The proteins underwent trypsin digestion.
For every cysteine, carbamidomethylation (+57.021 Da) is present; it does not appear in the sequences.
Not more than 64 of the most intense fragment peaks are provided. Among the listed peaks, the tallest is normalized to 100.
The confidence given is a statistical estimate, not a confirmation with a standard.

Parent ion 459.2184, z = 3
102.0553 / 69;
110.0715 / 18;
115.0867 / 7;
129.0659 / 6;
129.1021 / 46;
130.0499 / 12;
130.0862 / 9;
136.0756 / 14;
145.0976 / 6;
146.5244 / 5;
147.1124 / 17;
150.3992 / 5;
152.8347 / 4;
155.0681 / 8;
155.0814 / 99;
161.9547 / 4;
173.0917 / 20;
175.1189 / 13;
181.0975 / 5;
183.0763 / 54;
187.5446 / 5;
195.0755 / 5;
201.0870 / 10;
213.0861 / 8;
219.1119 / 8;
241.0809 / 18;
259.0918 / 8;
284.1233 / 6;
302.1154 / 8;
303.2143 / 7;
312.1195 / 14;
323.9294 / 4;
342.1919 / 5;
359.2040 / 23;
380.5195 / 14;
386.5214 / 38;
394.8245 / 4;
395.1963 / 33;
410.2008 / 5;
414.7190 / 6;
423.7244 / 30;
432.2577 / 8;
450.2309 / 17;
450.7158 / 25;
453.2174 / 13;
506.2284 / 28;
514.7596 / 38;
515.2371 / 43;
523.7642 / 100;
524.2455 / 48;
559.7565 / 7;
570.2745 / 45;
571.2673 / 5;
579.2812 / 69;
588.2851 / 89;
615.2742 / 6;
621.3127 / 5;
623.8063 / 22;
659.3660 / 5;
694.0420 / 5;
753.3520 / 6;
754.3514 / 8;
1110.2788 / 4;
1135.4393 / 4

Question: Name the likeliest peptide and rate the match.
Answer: EAEEAEREERK [confident, 99%]

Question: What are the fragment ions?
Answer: y1 147.1124, y2 303.2143, y3 432.2577, y5(2+) 359.2040, y6(2+) 423.7244, y8(2+) 523.7642, y9(2+) 588.2851, y10(2+) 623.8063, b2 201.0870, b10(2+) 615.2742, y1-H2O 129.1021, y1-NH3 130.0862, y6-H2O(2+) 414.7190, y8-H2O(2+) 514.7596, y9-H2O(2+) 579.2812, b2-H2O 183.0763, b3-H2O 312.1195, a1 102.0553, a2 173.0917, parent-H2O(3+) 453.2174, int. EE-H2O 241.0809, int. EE 259.0918

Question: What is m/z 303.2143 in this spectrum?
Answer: That's y2 at m/z 303.2143, in other words the last 2 residues (RK), charge 1+.

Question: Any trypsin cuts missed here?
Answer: The peptide has 2, after R7 and R10.

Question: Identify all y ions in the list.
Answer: y1, y2, y3, y5, y6, y8, y9 and y10.

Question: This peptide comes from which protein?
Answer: DDRGK domain-containing protein 1 (Ddrgk1, Q80WW9), residues 137 to 147.